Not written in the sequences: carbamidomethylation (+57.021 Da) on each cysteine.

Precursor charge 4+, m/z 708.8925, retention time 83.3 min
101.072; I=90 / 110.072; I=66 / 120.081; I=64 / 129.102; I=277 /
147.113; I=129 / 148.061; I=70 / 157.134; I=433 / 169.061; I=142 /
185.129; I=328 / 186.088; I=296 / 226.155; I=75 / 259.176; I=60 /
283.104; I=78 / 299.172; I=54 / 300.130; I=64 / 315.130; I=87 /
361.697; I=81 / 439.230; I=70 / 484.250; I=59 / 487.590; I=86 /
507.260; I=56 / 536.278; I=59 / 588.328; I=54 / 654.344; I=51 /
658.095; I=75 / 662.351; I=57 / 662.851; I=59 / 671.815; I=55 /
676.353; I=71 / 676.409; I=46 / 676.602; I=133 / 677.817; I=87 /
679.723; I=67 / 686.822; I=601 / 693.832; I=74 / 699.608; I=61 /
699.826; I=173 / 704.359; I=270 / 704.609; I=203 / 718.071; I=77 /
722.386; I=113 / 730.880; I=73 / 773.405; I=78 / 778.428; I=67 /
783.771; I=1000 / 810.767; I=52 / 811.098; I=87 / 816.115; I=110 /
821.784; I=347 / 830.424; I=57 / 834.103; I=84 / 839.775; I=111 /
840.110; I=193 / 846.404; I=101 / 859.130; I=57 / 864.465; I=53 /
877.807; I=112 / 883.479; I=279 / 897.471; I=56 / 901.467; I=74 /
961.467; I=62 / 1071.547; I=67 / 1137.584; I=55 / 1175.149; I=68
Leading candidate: ALGQNPTNAEVLRVLGKPKPEEMNVK (strong)
Modified residues: none
Explained intensity: 43%
Cleavages seen: 8 of 25
Residues the ladder does not order: A1-L2, P6-N8, A9-K17, P18-K19, P20-V25
Ion assignments:
ion	m/z
immonium Q	101.072
y1-18	129.102
y1	147.113
a2	157.134
b2	185.129
int LGQ	299.172
int GQN	300.130
int NAE	315.130
b5	484.250
y9^2	536.278
y18^3	679.723
y21^3	783.771
y22^3	821.784
y7	846.404
y23^3	864.465
y24^3	883.479
y9	1071.547
y21^2	1175.149

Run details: Source organism: Homo sapiens. The sample: strain: K562; material: cytoplasmic fraction; extract: total protein; method: nanoLC-MS/MS Q Exactive Plus, data-dependent; fraction: unfractionated. Protein digestion was performed with trypsin. The technique used to fragment the peptides was HCD.